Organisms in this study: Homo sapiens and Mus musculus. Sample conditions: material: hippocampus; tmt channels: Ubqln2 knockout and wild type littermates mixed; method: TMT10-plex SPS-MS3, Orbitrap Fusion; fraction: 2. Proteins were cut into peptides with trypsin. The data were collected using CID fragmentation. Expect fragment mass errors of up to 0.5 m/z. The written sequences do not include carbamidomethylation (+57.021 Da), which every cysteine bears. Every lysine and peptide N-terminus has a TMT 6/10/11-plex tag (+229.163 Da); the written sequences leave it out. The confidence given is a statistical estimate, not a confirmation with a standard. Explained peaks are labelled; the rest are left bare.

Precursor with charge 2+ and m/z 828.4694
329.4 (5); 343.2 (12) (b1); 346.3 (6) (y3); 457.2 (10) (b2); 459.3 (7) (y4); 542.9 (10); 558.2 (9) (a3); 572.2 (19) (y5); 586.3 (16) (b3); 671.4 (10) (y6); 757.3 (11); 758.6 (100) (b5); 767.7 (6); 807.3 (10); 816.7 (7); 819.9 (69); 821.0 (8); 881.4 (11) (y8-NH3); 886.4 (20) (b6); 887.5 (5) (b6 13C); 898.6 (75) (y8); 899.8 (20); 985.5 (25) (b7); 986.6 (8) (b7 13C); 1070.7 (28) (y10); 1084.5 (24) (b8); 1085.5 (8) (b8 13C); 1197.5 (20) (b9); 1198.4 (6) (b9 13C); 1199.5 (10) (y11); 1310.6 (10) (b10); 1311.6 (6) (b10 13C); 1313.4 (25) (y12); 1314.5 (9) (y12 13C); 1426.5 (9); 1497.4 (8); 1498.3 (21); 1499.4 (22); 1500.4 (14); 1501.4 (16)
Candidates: {"LNEGDQVVLINGR": "99%"}
Mods: only the fixed ones
Precursor neutral mass: 1654.924 Da